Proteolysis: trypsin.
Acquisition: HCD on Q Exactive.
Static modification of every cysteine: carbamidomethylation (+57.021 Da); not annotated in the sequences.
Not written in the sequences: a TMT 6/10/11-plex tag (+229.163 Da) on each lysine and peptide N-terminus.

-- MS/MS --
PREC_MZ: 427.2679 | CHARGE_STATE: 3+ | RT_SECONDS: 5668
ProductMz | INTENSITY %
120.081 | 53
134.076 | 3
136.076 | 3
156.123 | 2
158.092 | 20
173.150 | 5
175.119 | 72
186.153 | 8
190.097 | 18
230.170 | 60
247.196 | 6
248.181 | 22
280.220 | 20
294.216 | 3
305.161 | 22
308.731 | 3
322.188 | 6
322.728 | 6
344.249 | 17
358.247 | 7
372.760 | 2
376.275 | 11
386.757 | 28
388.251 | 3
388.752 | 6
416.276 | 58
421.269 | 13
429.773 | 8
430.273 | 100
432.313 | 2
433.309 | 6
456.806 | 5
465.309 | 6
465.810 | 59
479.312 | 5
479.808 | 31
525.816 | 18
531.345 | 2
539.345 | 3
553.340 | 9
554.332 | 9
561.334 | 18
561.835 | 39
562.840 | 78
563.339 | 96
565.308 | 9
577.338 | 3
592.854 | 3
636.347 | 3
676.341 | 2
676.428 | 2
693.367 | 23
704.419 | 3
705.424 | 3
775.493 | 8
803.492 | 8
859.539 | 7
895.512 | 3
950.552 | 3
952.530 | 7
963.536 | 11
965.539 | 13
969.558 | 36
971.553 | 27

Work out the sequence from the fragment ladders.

Charge 3+ and m/z 427.2679 put the neutral mass of the precursor at 1278.782 Da.

y ions, from the C-terminus, starting at water plus a proton (19.018):
y1 175.119: +156.101 = R
y2 322.188: +147.069 = F
y 565.308: +243.120 = a gap that may be G + W, or R + S (this step gives no order)
y 636.347: +71.039 = A
y 693.367: +57.020 = G
MH+ exceeds the last y ion by 586.42, corresponding to K(+229.16) with the terminal +229.16

What the steps support is KGA(243.120 Da)FR; they leave the rest open.

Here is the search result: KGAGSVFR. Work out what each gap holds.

Gap 243.120 -> GSV (243.122)
Peptide mass: 1278.781 Da (calculated).

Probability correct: 99%
Marked peaks:
y1: 175.119
y2: 322.188
y5: 565.308
y6: 636.347
y7: 693.367
b1(2+): 294.216
b2(2+): 322.728
b3(2+): 358.247
b4(2+): 386.757
b5: 859.539
b5(2+): 430.273
b6(2+): 479.808
b7(2+): 553.340
y1-NH3: 158.092
y2-NH3: 305.161
y7-NH3: 676.341
precursor-H2O(3+): 421.269
imm(F): 120.081
intact tag: 230.170